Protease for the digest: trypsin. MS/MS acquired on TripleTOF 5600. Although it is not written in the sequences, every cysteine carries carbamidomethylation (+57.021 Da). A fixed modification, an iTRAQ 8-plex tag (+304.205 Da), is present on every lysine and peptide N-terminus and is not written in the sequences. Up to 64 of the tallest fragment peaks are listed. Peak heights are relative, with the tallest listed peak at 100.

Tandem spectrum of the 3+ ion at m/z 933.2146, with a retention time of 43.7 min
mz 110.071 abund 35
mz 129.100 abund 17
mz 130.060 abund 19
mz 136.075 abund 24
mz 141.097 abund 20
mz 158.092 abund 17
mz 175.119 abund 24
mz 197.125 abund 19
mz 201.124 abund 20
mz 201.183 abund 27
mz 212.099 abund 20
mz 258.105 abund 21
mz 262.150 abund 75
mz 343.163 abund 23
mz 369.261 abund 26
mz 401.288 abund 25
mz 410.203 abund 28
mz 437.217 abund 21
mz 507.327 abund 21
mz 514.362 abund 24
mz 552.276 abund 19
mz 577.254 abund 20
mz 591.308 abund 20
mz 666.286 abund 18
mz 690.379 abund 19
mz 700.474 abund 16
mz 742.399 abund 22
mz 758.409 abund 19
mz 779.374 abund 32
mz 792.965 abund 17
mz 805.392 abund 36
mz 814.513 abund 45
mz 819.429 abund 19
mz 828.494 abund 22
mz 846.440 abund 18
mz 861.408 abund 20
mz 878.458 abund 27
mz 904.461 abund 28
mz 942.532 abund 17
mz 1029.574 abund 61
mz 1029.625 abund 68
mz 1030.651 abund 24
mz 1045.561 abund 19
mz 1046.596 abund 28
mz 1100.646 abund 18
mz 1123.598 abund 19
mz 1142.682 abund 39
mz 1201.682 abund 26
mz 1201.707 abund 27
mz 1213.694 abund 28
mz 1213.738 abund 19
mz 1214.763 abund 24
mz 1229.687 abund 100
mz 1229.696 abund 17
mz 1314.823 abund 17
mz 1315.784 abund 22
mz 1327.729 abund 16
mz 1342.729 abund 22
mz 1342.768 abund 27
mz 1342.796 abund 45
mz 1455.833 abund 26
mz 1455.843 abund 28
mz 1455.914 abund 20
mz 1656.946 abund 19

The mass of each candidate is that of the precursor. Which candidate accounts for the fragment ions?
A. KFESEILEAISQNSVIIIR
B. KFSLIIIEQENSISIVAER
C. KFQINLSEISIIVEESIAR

A.

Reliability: firm, 99%
Annotation: 1029.625 = y9, 814.513 = y7, 1342.796 = b6, 1142.682 = y10, 1455.843 = b7, 1201.707 = a5, 1342.768 = y12, 369.261 = b1++, 401.288 = y3, 175.119 = y1, 514.362 = y4, 1213.738 = y11, 1100.646 = b4, 158.092 = y1-NH3, 792.965 = b8++, 1229.696 = b5, 700.474 = y6